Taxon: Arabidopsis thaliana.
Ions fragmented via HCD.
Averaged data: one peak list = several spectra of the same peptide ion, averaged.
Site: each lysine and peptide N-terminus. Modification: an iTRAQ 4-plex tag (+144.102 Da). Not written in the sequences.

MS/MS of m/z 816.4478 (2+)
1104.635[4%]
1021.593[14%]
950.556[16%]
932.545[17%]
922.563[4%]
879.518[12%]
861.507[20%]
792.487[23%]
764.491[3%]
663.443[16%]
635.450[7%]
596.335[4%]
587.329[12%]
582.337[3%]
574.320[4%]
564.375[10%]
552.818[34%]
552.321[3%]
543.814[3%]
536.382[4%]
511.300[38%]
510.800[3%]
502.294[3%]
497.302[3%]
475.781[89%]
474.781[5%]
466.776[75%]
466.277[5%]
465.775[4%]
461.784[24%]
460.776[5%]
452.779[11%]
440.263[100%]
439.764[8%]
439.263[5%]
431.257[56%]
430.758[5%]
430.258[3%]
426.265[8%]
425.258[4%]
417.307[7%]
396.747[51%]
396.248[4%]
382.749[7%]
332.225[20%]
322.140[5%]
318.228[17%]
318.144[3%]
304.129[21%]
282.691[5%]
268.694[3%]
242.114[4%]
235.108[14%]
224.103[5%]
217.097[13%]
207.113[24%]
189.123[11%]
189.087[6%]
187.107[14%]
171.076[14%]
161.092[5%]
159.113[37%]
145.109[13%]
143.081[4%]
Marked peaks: internal AA (143.081), tag ion (145.109), internal SV-CO (159.113), internal TS-CO (161.092), internal TS-H2O (171.076), internal SV (187.107), internal TS (189.087), y(2) (189.123), internal SF-CO (207.113), internal SF-H2O (217.097), internal SF (235.108), internal SFS-H2O (304.129), internal SFS (322.140), b(1) (417.307), b(6)-H2O²⁺ (466.776), b(6)²⁺ (475.781), b(7)-H2O²⁺ (502.294), b(7)²⁺ (511.300), a(2) (536.382), b(8)-H2O²⁺ (552.818), b(2) (564.375), b(9)-H2O²⁺ (596.335), a(3) (635.450), b(3) (663.443), a(4) (764.491), b(4) (792.487), b(5)-H2O (861.507), b(5) (879.518), a(6) (922.563), b(6)-H2O (932.545), b(6) (950.556), b(7) (1021.593), b(8)-H2O (1104.635)
Match: KFVESAATSFSVA
ID confidence: very high, 99%
Alternative assignments: none
Mods: only the fixed ones; Formula: C69[13C]6H118N16[15N]2O22; Calculated monoisotopic mass: 1630.8810 Da; Backbone bonds with an ion: 8 of 12; From protein: Oxygen-evolving enhancer protein 2-1, chloroplastic (PSBP1, Q42029); Position in protein: 251-263